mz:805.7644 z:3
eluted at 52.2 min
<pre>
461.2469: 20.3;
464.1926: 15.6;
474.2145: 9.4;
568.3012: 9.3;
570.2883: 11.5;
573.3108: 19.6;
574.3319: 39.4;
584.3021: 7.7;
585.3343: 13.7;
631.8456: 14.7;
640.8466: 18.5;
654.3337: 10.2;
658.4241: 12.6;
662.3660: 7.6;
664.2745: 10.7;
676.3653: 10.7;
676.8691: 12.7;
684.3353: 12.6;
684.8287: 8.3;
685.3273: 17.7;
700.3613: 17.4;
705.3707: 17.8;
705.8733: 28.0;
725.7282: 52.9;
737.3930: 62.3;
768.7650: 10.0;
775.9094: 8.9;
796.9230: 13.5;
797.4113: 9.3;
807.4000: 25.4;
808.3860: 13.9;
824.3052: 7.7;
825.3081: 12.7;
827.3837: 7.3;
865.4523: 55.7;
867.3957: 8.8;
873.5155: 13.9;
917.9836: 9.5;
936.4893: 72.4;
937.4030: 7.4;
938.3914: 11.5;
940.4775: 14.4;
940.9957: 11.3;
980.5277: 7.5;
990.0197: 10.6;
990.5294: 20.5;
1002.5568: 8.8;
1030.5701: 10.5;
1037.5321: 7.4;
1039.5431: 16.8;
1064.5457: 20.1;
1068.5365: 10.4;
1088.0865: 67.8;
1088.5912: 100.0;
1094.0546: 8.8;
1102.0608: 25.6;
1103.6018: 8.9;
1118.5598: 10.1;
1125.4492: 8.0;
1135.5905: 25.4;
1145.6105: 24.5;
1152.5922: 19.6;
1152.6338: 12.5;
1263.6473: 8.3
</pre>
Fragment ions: none made
Potential peptides: unassigned
Neutral mass: 2414.271 Da

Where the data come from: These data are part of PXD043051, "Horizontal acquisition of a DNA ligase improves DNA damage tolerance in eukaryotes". Organism of origin: Adineta vaga. Sample conditions: material: whole animal soluble protein extract. Enzymatic digestion was performed using trypsin. Note that the instrument was timsTOF Pro.